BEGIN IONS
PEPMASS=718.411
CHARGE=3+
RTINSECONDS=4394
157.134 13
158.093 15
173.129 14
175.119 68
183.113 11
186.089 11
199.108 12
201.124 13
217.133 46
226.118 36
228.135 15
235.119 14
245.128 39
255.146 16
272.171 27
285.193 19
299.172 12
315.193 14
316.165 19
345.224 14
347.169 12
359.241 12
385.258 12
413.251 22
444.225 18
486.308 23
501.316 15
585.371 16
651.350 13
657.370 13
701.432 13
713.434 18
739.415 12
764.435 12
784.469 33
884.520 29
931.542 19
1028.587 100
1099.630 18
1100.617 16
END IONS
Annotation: 158.093 y1-NH3+, 173.129 VT-CO internal, 175.119 y1+, 183.113 VT-H2O internal, 186.089 QG internal, 201.124 VT internal, 217.133 PF-CO internal, 226.118 QP internal, 228.135 VQ internal, 245.128 PF internal, 255.146 y2-NH3+, 272.171 y2+, 285.193 b2+, 299.172 QGL internal, 316.165 APF internal, 385.258 y3+, 413.251 b3+, 444.225 PFAQ internal, 486.308 y4+, 585.371 y5+, 657.370 b5+, 713.434 y6+, 739.415 b6-NH3+, 784.469 y7+, 931.542 y8+, 1028.587 y9+, 1099.630 y10+
Candidate: LK[Carbamyl]QPFVQGLAPFAQVTLPR, more likely than not, 80% / [Carbamyl]-LKQPFVQGLAPFAQVTLPR, less likely, 10%
Same sequence; the site is what is uncertain.
Source protein: Angiotensinogen (AGT, A0ABM5E5F2)
Protein positions: 209-227
Protein's organism: Vicugna pacos

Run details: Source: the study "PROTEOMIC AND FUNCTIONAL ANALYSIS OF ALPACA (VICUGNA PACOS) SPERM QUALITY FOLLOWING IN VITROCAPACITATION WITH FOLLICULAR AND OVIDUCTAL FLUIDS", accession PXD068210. Organism: Vicugna pacos. The sample: material: follicular fluid; time: preovulatory (7-9 mm follicles). Proteolysis: trypsin. For these measurements the instrument was Q Exactive and fragmentation was done by HCD.